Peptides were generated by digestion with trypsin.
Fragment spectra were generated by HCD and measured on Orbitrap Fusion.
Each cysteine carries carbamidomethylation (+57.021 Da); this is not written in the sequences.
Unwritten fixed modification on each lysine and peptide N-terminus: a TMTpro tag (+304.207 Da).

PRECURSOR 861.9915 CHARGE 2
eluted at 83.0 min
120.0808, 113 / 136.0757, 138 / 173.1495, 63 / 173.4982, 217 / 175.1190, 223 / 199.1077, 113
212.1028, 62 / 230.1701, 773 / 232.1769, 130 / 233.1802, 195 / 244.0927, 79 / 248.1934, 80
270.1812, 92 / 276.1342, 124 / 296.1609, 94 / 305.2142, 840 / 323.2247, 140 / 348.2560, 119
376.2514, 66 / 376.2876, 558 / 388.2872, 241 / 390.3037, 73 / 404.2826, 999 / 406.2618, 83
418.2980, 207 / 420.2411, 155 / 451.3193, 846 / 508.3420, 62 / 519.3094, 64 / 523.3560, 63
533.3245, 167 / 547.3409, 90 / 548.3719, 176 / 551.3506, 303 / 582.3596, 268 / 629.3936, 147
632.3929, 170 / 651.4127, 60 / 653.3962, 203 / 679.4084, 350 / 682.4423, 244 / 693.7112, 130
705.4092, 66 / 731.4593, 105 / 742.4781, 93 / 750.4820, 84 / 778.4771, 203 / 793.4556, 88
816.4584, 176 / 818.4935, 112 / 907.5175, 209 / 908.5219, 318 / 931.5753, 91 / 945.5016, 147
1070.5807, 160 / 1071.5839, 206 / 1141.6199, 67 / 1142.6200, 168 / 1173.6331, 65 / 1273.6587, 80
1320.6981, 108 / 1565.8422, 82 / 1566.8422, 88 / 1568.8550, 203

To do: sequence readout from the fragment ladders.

The precursor at m/z 861.9915 with charge 2+ has a neutral mass of 1721.968 Da.

The y-ion series, read from the C-terminus, with a start of 19.018 (water plus a proton):
y1 451.3193: +432.3015 = K(+304.21)
y2 582.3596: +131.0403 = M
y3 653.3962: +71.0366 = A
y4 816.4584: +163.0622 = Y
y5 945.5016: +129.0432 = E
Difference between MH+ and the last y ion: 777.47 = a gap of unknown composition

b ions in order from the N-terminus, measured from a proton (1.007):
b1 404.2826: +403.2753 = V with the terminal +304.21
b2 551.3506: +147.0680 = F
b3 679.4084: +128.0578 = Q
b4 778.4771: +99.0687 = V
b5 907.5175: +129.0404 = E
b6 1070.5807: +163.0632 = Y
b7 1141.6199: +71.0392 = A
Whole peptide (MH+, less water) minus the last b ion: 563.35 = perhaps K(+304.21) + M (order unknown)

The peptide in the match is VFQVEYAMK, at 1721.967 Da by calculation.

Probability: 99%
Identified fragments: 120.0808 = imm(F); 136.0757 = imm(Y); 305.2142 = tag ion; 376.2876 = a1+; 404.2826 = b1+; 451.3193 = y1+; 523.3560 = a2+; 551.3506 = b2+; 582.3596 = y2+; 651.4127 = a3+; 653.3962 = y3+; 679.4084 = b3+; 750.4820 = a4+; 778.4771 = b4+; 816.4584 = y4+; 907.5175 = b5+; 945.5016 = y5+; 1070.5807 = b6+; 1071.5839 = b6+ isotope; 1141.6199 = b7+